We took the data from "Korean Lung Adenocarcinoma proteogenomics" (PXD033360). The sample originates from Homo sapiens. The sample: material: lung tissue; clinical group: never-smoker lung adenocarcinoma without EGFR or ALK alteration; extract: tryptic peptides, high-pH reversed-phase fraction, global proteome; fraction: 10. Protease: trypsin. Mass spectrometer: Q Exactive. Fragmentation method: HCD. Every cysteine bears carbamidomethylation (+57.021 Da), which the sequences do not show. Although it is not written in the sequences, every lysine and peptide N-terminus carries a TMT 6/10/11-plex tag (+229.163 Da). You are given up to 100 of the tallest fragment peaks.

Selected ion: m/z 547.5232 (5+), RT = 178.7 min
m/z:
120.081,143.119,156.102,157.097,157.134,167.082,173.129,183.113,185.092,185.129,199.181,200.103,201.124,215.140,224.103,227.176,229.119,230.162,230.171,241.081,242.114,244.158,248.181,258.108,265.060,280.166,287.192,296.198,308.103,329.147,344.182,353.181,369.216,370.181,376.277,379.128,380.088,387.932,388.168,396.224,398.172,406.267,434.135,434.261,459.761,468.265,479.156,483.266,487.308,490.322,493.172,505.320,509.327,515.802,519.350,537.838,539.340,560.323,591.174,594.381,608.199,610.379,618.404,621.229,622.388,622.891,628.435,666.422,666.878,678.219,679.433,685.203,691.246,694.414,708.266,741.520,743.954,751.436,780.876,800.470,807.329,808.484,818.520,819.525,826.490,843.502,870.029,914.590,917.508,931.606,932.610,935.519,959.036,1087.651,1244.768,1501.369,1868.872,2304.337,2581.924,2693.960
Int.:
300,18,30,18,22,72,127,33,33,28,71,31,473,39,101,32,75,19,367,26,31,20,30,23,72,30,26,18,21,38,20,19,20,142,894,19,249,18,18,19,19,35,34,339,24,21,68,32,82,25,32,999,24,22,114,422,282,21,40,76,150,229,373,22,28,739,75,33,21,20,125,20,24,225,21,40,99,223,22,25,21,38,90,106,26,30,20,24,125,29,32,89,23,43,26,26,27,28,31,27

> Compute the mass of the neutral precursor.
Computed: 2732.580 Da. Method: (m/z − 1.00728) × 5.

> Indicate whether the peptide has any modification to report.
No, there is none to report.

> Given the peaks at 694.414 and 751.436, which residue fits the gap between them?
It works out to 57.022, which fits glycine (G) (residue mass 57.021).

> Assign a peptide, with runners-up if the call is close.
GFLFGPSLAQELGLGCVLIRK
Reliability: 0.99

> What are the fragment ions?
376.277,y1
622.891,y9++
201.124,int. SL
537.838,y7++
230.171,whole tag
434.261,b2
120.081,Imm-F
694.414,b4
751.436,b5
173.129,int. SL-CO
679.433,y10++
917.508,b7-H2O
519.350,a3
224.103,int. GPS-H2O
743.954,y11++
935.519,b7
594.381,y8++
628.435,y3-NH3
167.082,int. PS-H2O
199.181,int. LI-CO
741.520,y4-NH3
329.147,int. AQE
406.267,a2
183.113,int. SL-H2O
185.092,int. PS
666.422,a4
227.176,int. LI
242.114,int. GPS
200.103,int. AQ
843.502,y13++
185.129,int. LA
1244.768,y9
287.192,b1
509.327,y6++
258.108,int. QE
157.134,int. LA-CO
369.216,int. PSLA
157.097,int. PS-CO
388.168,int. GLGC

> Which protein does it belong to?
Adenine phosphoribosyltransferase (APRT, P07741), residues 68 to 88.

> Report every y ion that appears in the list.
y1, y6, y7, y8, y9, y10, y11 and y13.